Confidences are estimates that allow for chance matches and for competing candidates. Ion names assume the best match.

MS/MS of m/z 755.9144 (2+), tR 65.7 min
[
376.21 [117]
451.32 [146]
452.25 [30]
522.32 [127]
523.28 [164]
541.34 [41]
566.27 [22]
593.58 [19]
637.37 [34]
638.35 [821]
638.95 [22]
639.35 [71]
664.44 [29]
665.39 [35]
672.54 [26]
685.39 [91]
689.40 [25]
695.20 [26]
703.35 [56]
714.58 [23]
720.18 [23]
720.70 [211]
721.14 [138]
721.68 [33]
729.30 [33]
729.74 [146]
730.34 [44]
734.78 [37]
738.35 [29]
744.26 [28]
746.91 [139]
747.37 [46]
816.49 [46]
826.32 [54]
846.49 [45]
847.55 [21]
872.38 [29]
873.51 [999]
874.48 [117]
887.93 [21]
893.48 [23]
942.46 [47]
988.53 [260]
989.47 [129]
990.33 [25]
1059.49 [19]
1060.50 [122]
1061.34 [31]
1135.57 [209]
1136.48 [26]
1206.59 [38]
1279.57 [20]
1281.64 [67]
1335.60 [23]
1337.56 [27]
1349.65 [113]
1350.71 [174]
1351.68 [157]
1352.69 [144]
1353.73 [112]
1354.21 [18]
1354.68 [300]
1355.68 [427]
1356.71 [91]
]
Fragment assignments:
mz,ion
376.21,b1+
451.32,y1+
452.25,y1+ isotope
522.32,y2+
523.28,b2+
638.35,b3+
685.39,y3+
746.91,precursor-H2O++
816.49,y4+
826.32,b5+
873.51,y5+
874.48,y5+ isotope
988.53,y6+
1060.50,b7+
1061.34,b7+ isotope
1135.57,y7+
1136.48,y7+ isotope
Proposed sequence: [TMTpro]-AFN[Deamidated]GMYAK[TMTpro]
Match confidence: near certain
Modified residues: a TMTpro tag on the N-terminus, deamidation on N3 and a TMTpro tag on K8 | Formula: C57[13C]14H109N11[15N]4O18S | Monoisotopic mass: 1509.8147 Da | Intensity explained: 52% | Backbone bonds with an ion: 7 of 7 | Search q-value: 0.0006 | Organism: Streptomyces formicae | Precursor neutral mass: 1509.814 Da | Residues the ladder does not order: none

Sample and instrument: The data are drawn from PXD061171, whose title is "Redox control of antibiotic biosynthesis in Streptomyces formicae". The origin of the sample is Streptomyces formicae. Sample conditions: material: whole-cell biomass; medium: SFM agar; time: 5 days growth. Proteins were proteolysed with trypsin. Measured on Orbitrap Eclipse (CID). Fragment tolerance: 0.5 m/z.